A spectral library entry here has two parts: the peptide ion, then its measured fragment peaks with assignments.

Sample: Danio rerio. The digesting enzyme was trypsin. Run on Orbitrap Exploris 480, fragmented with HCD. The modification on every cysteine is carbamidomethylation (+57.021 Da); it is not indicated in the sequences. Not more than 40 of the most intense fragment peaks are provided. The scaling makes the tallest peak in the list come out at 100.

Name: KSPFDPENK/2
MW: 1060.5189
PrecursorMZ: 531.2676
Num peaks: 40
110.071 27
120.081 27 imm. F
129.102 100 y1-H2O
130.087 12 y1-NH3
136.076 12
147.113 24 y1
169.134 9
171.113 8
173.129 10
175.119 15
186.125 14
187.145 9
197.129 8
199.109 9 b2-NH3
201.124 10
204.135 43
215.139 22
223.156 11
244.130 10 y4++
244.167 17
251.150 10
261.156 15 y2
272.160 24
288.137 7
310.214 8
317.219 57
360.157 11 int PFD
418.267 19
423.703 25 y7++
487.250 49 y4
513.340 20
514.305 9
575.283 12 b5
581.237 10
602.282 12 y5
749.348 15 y6
828.389 9 y7-H2O
846.400 39 y7
933.431 19 y8
961.459 9
Certainty: confident, 99%